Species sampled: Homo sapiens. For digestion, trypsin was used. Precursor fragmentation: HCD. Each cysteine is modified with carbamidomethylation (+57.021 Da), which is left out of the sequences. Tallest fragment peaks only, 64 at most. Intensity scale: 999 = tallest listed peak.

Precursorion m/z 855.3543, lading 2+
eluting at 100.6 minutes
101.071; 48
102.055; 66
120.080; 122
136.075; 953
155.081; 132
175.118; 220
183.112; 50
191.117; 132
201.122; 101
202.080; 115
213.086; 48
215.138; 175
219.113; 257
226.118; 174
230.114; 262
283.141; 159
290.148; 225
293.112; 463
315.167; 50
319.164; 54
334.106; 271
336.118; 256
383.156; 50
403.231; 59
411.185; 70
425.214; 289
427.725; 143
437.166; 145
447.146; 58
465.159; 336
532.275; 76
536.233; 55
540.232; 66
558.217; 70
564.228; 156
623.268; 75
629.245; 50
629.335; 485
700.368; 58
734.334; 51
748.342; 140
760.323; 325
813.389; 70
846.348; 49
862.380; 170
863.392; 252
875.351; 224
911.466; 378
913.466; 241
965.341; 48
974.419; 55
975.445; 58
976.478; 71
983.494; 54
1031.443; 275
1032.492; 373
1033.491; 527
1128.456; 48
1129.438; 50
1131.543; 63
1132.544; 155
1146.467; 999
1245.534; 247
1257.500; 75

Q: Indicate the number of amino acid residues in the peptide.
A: 15 residues.

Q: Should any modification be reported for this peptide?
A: Yes, the following: deamidation on N6.

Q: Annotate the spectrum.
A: 175.118 -> y1 | 425.214 -> y3 | 760.323 -> y6 | 875.351 -> y7 | 974.419 -> y8 | 1031.443 -> y9 | 1146.467 -> y10 | 1245.534 -> y11 | 623.268 -> y11²⁺ | 336.118 -> b3 | 465.159 -> b4 | 564.228 -> b5 | 1128.456 -> y10-H2O | 1129.438 -> y10-NH3 | 447.146 -> b4-H2O | 437.166 -> a4 | 536.233 -> a5 | 846.348 -> precursor-H2O²⁺ | 293.112 -> internal-YE | 102.055 -> imm. E | 136.075 -> imm. Y

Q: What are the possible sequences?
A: GDYEVN[Deamidated]GVDGYDYSR
Certainty: probable
Other contenders: n/a